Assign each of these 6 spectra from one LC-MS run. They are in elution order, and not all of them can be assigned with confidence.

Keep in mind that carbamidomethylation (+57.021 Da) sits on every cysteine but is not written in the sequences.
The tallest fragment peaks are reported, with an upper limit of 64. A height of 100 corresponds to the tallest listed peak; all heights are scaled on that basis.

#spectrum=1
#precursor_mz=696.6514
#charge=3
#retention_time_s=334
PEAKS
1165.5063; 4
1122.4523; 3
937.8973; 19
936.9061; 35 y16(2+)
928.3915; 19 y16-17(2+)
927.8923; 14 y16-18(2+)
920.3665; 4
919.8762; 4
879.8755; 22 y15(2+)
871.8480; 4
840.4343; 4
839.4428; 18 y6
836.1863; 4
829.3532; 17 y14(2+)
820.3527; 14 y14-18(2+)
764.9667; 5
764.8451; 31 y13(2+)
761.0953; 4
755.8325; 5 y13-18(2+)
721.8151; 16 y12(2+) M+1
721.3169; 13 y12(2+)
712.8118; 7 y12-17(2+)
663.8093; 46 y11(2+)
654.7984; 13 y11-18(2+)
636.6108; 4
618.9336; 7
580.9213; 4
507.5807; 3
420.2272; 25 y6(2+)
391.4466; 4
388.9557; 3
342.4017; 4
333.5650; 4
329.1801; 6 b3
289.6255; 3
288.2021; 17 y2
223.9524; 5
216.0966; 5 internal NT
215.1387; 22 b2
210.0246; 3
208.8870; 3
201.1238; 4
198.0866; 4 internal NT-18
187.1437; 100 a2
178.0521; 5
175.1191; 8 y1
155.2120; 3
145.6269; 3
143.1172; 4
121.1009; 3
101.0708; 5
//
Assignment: TLNTESN[Deamidated]GNNSDHREEIR with an M+1 precursor - 0.55
Measured neutral mass: 2086.932 Da (M+1 peak)

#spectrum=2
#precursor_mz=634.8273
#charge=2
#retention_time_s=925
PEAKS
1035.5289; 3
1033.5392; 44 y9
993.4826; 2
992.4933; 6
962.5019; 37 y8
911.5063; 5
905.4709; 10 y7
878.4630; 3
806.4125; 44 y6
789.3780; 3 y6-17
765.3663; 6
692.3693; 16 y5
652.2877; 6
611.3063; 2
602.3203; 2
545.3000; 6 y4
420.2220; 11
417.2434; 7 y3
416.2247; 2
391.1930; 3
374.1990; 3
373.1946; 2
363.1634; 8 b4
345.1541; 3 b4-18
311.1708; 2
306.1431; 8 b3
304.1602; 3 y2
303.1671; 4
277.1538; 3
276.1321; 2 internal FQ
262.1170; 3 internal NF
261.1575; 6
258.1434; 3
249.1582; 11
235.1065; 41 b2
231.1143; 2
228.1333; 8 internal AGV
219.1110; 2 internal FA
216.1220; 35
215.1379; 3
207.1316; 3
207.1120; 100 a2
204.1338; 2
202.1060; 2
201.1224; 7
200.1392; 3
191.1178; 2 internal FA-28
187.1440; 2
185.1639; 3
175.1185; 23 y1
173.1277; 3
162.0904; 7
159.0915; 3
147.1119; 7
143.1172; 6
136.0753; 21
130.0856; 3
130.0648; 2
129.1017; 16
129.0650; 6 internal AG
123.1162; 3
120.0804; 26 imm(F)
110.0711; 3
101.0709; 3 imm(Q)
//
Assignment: SFAGVNFQLER with an M+1 precursor - 0.99
Intensity explained: 64% | Measured neutral mass: 1267.640 Da (M+1 peak)

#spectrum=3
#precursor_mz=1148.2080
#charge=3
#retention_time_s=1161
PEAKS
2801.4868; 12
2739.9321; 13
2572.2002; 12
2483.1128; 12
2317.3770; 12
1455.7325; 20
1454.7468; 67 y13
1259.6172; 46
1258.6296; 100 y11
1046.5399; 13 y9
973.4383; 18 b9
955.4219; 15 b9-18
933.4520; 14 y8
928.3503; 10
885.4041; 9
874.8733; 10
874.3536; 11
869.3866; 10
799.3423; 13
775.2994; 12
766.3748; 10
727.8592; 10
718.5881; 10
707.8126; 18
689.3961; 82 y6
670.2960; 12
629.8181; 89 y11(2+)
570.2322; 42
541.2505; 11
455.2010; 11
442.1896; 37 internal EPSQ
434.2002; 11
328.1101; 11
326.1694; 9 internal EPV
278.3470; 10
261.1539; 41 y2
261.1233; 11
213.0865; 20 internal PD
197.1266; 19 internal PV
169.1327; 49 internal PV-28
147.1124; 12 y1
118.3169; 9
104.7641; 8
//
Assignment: VVATTNEEEPSQEVEESEPVPDIEDPFAINK with an M+1 precursor - 0.90
Intensity explained: 60% | Measured neutral mass: 3441.602 Da (M+1 peak)

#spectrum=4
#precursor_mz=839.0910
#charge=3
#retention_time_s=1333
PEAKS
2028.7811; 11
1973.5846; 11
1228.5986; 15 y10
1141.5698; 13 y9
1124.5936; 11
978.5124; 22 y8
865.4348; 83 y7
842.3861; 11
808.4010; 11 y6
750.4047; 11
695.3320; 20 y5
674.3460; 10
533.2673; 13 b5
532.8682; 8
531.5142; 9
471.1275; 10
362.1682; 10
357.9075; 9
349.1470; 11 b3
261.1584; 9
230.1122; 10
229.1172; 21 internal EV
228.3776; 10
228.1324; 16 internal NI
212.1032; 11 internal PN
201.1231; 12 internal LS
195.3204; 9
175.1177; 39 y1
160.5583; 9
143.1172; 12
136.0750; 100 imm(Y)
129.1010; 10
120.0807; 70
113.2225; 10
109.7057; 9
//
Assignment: AYNIAPNNSEVLSYLGIVEYER with an M+1 precursor - 0.90
Intensity explained: 59% | Measured neutral mass: 2514.251 Da (M+1 peak)

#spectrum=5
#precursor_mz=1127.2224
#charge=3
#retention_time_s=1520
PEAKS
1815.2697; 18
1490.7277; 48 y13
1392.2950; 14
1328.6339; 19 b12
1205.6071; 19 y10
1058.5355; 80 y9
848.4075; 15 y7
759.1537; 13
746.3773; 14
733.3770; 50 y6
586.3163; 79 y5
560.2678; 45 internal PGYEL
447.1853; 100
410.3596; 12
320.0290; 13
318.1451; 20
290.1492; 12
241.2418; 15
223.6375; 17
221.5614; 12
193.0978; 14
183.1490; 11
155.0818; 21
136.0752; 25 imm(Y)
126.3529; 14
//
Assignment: SPAYYVSLYNGLPGYELPSTFPIDFPVNEK with an M+2 precursor - 0.35; or SPAYYVSLYN[Deamidated]GLPGYELPSTFPIDFPVNEK with an M+1 precursor - 0.25
Measured neutral mass: 3378.645 Da (M+2 peak)

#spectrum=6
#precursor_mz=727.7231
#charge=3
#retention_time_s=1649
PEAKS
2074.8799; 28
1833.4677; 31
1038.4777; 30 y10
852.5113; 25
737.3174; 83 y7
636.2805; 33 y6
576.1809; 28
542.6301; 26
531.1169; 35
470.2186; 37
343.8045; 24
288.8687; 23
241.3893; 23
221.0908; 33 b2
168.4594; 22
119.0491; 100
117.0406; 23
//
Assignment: YGVPSALLQVLSTLTGSEDTK with an M+2 precursor - 0.60
Measured neutral mass: 2180.147 Da (M+2 peak)

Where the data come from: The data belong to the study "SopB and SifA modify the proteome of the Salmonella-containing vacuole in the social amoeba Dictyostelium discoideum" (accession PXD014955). The study covers Dictyostelium discoideum and Salmonella enterica subsp. enterica serovar Typhimurium str. 14028S. Sample conditions: fraction: gel slice 3. For digestion, trypsin was used. Fragment spectra were generated by HCD and measured on Q Exactive.